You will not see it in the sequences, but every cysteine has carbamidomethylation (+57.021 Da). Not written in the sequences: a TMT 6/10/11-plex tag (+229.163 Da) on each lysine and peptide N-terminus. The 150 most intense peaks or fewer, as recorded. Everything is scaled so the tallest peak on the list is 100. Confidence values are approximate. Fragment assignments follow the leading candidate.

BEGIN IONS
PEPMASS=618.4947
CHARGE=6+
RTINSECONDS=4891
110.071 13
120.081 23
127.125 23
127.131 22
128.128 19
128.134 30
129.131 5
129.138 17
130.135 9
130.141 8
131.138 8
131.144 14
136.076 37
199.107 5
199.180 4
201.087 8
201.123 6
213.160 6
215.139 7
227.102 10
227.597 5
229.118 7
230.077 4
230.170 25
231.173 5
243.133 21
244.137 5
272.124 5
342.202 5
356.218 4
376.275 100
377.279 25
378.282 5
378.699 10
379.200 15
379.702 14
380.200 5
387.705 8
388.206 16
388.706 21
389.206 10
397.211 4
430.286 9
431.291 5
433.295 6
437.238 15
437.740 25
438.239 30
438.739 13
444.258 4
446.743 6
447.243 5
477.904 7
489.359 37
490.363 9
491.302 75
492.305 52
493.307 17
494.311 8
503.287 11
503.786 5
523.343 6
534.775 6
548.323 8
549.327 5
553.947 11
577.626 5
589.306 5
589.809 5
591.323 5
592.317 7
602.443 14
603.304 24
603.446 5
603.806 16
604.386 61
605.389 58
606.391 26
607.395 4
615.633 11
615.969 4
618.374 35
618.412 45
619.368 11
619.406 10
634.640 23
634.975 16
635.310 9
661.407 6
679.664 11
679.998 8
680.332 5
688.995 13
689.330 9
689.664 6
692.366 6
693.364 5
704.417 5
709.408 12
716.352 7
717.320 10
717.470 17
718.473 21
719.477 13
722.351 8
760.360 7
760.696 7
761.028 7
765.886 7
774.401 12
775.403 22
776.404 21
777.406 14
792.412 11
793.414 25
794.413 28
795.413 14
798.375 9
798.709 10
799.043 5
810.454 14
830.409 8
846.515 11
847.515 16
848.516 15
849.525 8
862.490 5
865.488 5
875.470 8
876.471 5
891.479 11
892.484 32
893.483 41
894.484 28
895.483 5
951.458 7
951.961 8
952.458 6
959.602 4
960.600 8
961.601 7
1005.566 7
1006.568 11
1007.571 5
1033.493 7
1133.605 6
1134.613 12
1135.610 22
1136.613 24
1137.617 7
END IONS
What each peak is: y(1) 376.275, y(2) 489.359, Imm-Y 136.076, tag reporter 128.134, y(1) iso1 377.279, intact tag 230.170, b(8)^2+ 603.304, tag reporter 127.125, Imm-F 120.081, b(15)^3+ 634.640, tag reporter 127.131, tag reporter 128.128, tag reporter 129.138, b(8)^2+ iso1 603.806, b(15)^3+ iso1 634.975, y(3) 602.443, tag reporter 131.144, Imm-H 110.071, b(16)^3+ 688.995, b(14)^3+ 615.633, b(19)^3+ iso1 798.709, y(2) iso1 490.363, b(19)^3+ 798.375, b(15)^3+ iso2 635.310, b(16)^3+ iso1 689.330, tag reporter 130.135, tag reporter 131.138, tag reporter 130.141, b(15)^2+ iso1 951.961, b(15)^2+ 951.458, b(18)^3+ iso2 761.028, b(10)^3+ 477.904, b(11)^2+ 765.886, b(18)^3+ 760.360, b(18)^3+ iso1 760.696, b(10)^2+ 716.352, b(7)^2+ 534.775, b(15)^2+ iso2 952.458, b(16)^3+ iso2 689.664, tag reporter 129.131, internal AEA 272.124, intact tag iso1 231.173, y(3) iso1 603.446, y(1) iso2 378.282, b(19)^3+ iso2 799.043, internal DLL 342.202, b(14)^3+ iso1 615.969
What it could be:
1. FRPGDEHHPEVQADGYVDNLAEAVDLLLK [90%]
Mods: only the fixed ones; Chemical formula: C160[13C]8H259N41[15N]2O51; Monoisotopic mass: 3704.9204 Da; Intensity explained: 33%; Protein's organism: Mus musculus; Measured neutral mass: 3704.925 Da; Order not shown by the fragments: F1-H7, P9-E10, Q12-D14, V17-D18, L20-L26

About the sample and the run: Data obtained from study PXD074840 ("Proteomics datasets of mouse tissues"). Sample species: Mus musculus. Conditions of this sample: strain: C57BL/6N; sex: male and female mixed in TMT set. Proteolytic enzyme: trypsin. Run on Orbitrap Exploris 240, fragmented with HCD.